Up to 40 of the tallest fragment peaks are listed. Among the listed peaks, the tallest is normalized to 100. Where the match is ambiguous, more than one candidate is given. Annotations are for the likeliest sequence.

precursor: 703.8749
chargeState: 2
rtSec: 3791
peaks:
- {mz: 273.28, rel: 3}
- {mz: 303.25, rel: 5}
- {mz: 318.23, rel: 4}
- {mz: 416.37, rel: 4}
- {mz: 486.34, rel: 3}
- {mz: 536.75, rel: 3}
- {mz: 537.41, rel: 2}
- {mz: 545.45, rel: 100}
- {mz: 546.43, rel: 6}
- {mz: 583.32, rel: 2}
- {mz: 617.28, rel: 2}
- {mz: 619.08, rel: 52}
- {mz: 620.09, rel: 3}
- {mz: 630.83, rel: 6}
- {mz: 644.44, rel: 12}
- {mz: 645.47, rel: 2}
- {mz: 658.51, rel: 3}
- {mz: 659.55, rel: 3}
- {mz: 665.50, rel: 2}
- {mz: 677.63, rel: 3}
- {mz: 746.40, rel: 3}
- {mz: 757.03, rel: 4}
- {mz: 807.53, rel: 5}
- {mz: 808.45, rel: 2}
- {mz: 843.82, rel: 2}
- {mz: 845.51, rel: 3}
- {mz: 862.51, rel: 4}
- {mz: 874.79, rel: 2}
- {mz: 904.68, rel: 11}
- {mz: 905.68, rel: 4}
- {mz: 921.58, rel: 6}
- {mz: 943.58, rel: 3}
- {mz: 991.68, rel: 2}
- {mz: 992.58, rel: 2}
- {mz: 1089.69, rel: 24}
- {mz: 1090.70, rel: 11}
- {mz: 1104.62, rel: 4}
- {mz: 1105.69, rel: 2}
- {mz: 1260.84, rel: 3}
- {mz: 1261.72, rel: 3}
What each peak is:
303.25	y(2) +RQ
416.37	y(3) +L
545.45	y(4) +E
644.44	y(5) +V
807.53	y(6) +Y
921.58	y(7) +N
992.58	y(8) +A
1089.69	y(9) +P
619.08	y(10)^2 +F
318.23	b(3) +GLF
486.34	b(5) +PA
862.51	b(8) +NYV
991.68	b(9) +E
1104.62	b(10) +L
1260.84	b(11) +R
904.68	y(7)-NH3
583.32	b(6)-NH3
746.40	b(7)-NH3
845.51	b(8)-NH3
546.43	y(4) M+1
645.47	y(5) M+1
808.45	y(6) M+1
905.68	y(7)-NH3 M+1
1090.70	y(9) M+1
1105.69	b(10) M+1
1261.72	b(11) M+1
Likeliest peptide: GLFPANYVELRQ, probability 99%
Formula: C65H99N17O18; Monoisotopic mass: 1405.7354 Da; Share of listed intensity explained: 87%; Protein: Src substrate cortactin (CTTN, Q14247); Measured neutral mass: 1405.735 Da

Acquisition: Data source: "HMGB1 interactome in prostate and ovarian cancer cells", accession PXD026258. Species of origin: Homo sapiens. The sample: material: cancer cells. Proteolytic enzyme: trypsin. Instrument: LTQ Orbitrap Velos (fragmentation by CID). Fragment tolerance: 0.5 m/z.